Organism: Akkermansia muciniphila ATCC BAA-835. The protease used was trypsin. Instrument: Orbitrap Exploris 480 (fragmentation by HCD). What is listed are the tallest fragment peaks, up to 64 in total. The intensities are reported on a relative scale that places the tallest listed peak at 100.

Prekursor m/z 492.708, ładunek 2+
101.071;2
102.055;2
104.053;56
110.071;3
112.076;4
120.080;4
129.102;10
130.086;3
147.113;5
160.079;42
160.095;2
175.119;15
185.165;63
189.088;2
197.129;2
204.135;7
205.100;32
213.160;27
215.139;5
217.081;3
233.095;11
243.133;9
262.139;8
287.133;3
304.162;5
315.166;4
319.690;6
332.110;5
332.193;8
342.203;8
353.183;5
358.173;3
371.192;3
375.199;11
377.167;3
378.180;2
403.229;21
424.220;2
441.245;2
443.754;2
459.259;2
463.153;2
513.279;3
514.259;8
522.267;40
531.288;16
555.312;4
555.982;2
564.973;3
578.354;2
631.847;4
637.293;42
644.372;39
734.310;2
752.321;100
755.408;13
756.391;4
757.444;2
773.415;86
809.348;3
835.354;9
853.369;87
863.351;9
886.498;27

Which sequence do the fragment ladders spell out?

The neutral mass of the precursor (m/z 492.708, 2+) is 983.401 Da.

The y ladder begins at 19.018 (water plus a proton) and is read from the C-terminus:
y1 175.119: +156.101 = R
y2 304.162: +129.043 = E
y3 375.199: +71.037 = A
y4 522.267: +147.068 = F
y5 637.293: +115.026 = D
y6 752.321: +115.028 = D
y7 853.369: +101.048 = T
MH+ exceeds the last y ion by 131.04, corresponding to M

b series from the N-terminal end, starting value H+ (1.007):
b2 233.095: +232.088 = a gap (could be M + T, in either order)
b4 463.153: +230.058 = possibly D + D

The matched sequence, MTDDFAER, has a theoretical mass of 983.402 Da.

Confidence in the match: secure
Fragment ions: 175.119: y1 | 304.162: y2 | 375.199: y3 | 522.267: y4 | 637.293: y5 | 752.321: y6 | 853.369: y7 | 233.095: b2 | 463.153: b4 | 287.133: y2-NH3 | 358.173: y3-NH3 | 734.310: y6-H2O | 835.354: y7-H2O | 205.100: a2 | 189.088: internal-TD-CO | 217.081: internal-TD | 332.110: internal-TDD | 102.055: immonium E | 104.053: immonium M | 120.080: immonium F
Probably co-isolated: VLELQAQGK, charge 2, m/z 493.29; its peaks: 147.113: y1 | 204.135: y2 | 213.160: b2 | 332.193: y3 | 342.203: b3 | 403.229: y4 | 531.288: y5 | 644.372: y6 | 773.415: y7 | 886.498: y8